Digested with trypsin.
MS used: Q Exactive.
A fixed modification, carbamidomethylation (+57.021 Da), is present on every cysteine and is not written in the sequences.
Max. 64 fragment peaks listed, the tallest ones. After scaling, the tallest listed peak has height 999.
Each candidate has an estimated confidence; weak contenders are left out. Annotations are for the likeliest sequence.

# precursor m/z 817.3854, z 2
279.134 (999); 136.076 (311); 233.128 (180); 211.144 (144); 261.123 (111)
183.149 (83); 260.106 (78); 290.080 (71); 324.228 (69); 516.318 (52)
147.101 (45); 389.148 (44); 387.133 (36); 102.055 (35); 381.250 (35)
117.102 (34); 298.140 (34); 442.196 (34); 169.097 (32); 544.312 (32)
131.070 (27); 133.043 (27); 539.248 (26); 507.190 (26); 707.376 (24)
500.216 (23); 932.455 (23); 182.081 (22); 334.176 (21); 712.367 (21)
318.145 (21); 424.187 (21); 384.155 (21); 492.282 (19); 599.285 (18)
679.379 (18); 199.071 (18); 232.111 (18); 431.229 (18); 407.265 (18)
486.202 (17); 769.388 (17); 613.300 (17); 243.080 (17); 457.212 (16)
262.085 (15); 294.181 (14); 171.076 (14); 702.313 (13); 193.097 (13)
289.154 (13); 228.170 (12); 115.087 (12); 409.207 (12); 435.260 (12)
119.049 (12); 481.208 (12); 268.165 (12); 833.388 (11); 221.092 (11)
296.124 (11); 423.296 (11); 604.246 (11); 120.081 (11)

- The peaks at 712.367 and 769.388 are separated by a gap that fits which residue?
  The separation is 57.021, consistent with glycine (G) at residue mass 57.021.

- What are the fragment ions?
  182.081 y1 +Y, 279.134 y2 +P, 442.196 y3 +Y, 539.248 y4 +P, 702.313 y5 +Y, 260.106 b2 +VC, 389.148 b3 +E, 486.202 b4 +P, 599.285 b5 +L, 712.367 b6 +L, 769.388 b7 +G, 932.455 b8 +Y, 261.123 y2-H2O, 424.187 y3-H2O, 232.111 a2, 183.149 internal PL-CO, 193.097 internal GY-CO, 211.144 internal PL, 221.092 internal GY, 262.085 internal CE-CO, 290.080 internal CE, 324.228 internal PLL, 334.176 internal LGY, 381.250 internal PLLG, 384.155 internal GYY, 387.133 internal CEP, 481.208 internal GYYP, 500.216 internal CEPL, 544.312 internal PLLGY, 707.376 internal PLLGYY, 102.055 Imm-E, 133.043 Imm-C(cam), 136.076 Imm-Y

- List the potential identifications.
  VCEPLLGYYPYPY
Conf.: near certain, 99%